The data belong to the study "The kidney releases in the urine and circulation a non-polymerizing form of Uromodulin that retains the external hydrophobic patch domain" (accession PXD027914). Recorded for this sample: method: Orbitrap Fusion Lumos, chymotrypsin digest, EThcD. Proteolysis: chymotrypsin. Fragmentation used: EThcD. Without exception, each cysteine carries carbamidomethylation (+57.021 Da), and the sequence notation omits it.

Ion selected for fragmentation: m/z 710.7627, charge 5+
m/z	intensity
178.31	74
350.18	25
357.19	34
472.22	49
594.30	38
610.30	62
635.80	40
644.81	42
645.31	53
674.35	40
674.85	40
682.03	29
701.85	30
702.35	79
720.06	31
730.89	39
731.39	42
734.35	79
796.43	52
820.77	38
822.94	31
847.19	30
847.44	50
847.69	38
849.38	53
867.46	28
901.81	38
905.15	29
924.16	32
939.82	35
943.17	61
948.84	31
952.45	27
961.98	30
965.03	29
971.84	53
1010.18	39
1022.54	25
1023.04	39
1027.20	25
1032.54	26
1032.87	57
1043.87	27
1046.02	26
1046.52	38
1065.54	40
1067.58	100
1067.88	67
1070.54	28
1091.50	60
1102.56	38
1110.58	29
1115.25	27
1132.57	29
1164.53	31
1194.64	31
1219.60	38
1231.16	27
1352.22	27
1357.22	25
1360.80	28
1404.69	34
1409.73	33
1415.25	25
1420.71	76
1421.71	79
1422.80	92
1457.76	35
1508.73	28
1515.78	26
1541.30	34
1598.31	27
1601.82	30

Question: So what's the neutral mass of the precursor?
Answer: 3548.777 Da = 5 × (m/z − 1.00728).

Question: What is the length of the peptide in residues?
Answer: 33 residues in total.

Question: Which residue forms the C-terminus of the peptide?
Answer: Residue: tyrosine (Y).

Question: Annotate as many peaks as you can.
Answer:
y(3)-NH3 350.18
c(3) 357.19
c(4) 472.22
c(10) 2+ 610.30
c(11) 2+ 674.35
c(11) 2+ isotope 674.85
c(18) 3+ 682.03
c(12) 2+ 730.89
c(12) 2+ isotope 731.39
c(6) 734.35
c(21) 3+ 796.43
z(24) 3+ 820.77
c(14) 2+ 822.94
c(7) 849.38
z(27) 3+ 939.82
z(10) 952.45
y(19) 2+ 961.98
c(17) 2+ 965.03
c(27) 3+ 971.84
c(28) 3+ 1010.18
c(18) 2+ 1022.54
c(18) 2+ isotope 1023.04
z(29) 3+ 1027.20
y(29) 3+ 1032.54
y(29) 3+ isotope 1032.87
c(29) 3+ 1043.87
z(21) 2+ 1046.02
z(21) 2+ isotope 1046.52
z(30) 3+ 1065.54
c(9) 1091.50
z(22) 2+ 1102.56
y(22) 2+ 1110.58
z(12) 1164.53
c(10) 1219.60
y(28)-H2O 2+ 1457.76
z(15)+H 1508.73

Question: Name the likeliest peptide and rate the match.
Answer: {"HTTDYVDEIKKISPKGVDIVMDPLGGSDTAKGY": 0.99}